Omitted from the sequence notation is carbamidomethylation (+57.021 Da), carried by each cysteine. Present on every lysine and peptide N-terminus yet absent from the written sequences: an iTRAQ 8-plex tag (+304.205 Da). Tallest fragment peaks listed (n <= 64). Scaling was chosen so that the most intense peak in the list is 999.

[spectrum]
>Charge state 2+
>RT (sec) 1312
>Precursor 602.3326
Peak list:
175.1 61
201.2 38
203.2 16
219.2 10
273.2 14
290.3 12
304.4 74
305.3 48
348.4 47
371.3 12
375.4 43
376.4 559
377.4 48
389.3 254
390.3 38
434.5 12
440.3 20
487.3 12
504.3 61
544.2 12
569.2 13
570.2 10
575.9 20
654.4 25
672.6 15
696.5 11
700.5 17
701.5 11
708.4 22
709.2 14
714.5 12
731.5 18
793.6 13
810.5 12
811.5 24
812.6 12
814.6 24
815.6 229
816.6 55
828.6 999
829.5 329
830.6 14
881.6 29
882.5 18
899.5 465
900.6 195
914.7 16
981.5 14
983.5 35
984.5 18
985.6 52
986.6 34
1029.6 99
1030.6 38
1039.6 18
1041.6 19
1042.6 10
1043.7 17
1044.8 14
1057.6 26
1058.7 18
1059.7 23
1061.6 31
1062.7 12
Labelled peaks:
mz,ion
175.1,y1
348.4,a1
376.4,b1
377.4,b1 iso1
389.3,y3
390.3,y3 iso1
504.3,y4
811.5,y7-NH3
812.6,y7-NH3 iso1
815.6,b5
816.6,b5 iso1
828.6,y7
829.5,y7 iso1
1029.6,b7
1030.6,b7 iso1
Proposed peptide: APQVDVDR
Estimated probability: 99%
Monoisotopic mass: 1202.6562 Da
Mass error: -4.6 ppm
Intensity explained: 64%
Bond coverage: 4 of 7
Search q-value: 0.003
Protein: Glycine--tRNA ligase (Gars1, Q5I0G4)
Position in protein: 75-82
Order not fixed by the main ion series: P2-V4, V6-D7

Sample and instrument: The biological material was derived from Rattus rattus. Recorded for this sample: material: INS-1E insulinoma cells; strain: INS-1E. Protease for the digest: trypsin. These are CID spectra acquired on LTQ Orbitrap Velos. MS2 resolution: low (0.5 m/z tolerance).